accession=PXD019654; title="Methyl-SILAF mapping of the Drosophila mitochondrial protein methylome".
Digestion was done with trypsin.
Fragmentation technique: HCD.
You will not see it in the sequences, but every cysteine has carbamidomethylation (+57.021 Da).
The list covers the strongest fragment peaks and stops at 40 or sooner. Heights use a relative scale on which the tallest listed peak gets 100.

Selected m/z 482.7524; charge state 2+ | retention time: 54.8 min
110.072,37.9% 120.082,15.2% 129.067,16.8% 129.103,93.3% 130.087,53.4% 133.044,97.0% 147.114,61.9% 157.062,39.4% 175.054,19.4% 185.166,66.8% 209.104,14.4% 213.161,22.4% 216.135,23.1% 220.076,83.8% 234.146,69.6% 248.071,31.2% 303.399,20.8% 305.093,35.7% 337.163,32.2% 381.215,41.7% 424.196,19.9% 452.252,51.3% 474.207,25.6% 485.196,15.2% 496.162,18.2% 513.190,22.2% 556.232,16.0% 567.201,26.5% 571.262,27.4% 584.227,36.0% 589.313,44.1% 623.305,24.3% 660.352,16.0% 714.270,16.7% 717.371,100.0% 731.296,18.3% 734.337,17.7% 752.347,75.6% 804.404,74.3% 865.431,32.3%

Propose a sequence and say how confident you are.
VLECMGKK, 99%

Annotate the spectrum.
147.114 y1 | 623.305 y5 | 752.347 y6 | 865.431 y7 | 213.161 b2 | 129.103 y1-H2O | 130.087 y1-NH3 | 734.337 y6-H2O | 185.166 a2 | 133.044 imm. C(cam)

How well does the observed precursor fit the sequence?
The theoretical m/z is 482.7514, which gives an error of +2.2 ppm.

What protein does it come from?
3-hydroxyisobutyrate dehydrogenase, mitochondrial (Hibadh, Q9V8M5), residues 175 to 182.